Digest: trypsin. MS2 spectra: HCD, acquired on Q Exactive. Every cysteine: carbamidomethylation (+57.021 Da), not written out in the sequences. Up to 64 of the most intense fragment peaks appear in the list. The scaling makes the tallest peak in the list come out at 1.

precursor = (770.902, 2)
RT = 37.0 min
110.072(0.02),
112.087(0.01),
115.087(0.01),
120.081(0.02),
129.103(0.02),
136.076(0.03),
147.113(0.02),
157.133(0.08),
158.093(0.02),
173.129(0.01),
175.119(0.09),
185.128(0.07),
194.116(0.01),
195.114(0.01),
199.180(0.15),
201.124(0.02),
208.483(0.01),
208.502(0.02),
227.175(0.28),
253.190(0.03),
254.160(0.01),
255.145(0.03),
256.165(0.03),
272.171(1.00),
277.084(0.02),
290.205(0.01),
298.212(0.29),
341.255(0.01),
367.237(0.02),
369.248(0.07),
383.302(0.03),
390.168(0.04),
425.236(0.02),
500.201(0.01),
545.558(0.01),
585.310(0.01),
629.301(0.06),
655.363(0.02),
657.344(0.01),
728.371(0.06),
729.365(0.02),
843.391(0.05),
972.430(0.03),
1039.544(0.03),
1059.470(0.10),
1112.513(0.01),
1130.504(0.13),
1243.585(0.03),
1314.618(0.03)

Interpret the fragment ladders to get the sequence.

Precursor neutral mass is 1539.789 Da (m/z 770.902, charge state 2+).

y ladder from the C-terminus, baseline water + proton = 19.018:
y1 175.119: +156.101 = R
y2 272.171: +97.052 = P
y? 629.301: +357.130 = a gap of unknown composition
y? 728.371: +99.070 = V
y? 843.391: +115.020 = D
y? 972.430: +129.039 = E
y? 1059.470: +87.040 = S
y? 1130.504: +71.034 = A
y? 1243.585: +113.081 = L/I
y? 1314.618: +71.033 = A
Last y -> MH+ (whole peptide): 226.18 = possibly L/I + L/I

We read the b series from the N-terminus, starting from a proton (1.007):
b2 227.175: +226.168 = possibly L/I + L/I
b3 298.212: +71.037 = A

Putting the steps together: [gap 226.168]ALASEDV[gap 357.130]PR. This is not a full sequence. Each L may be isoleucine.

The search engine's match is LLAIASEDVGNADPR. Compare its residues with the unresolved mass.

LL weighs 226.168, for the gap of 226.168.
GNAD weighs 357.128, for the gap of 357.130.
Total: 1539.789 Da calculated, 1539.789 Da from the precursor.

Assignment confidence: near certain
Labelled peaks:
272.17: y2
298.21: b3
227.18: b2
199.18: a2
1130.50: y11
1059.47: y10
175.12: y1
157.13: internal LA-CO
185.13: internal LA
369.25: internal LAIA
728.37: y7
629.30: y6
843.39: y8
255.15: y2-NH3
972.43: y9
256.17: internal AIA
1314.62: y13
1243.59: y12
158.09: y1-NH3
254.16: y2-H2O
112.09: Imm-R-NH3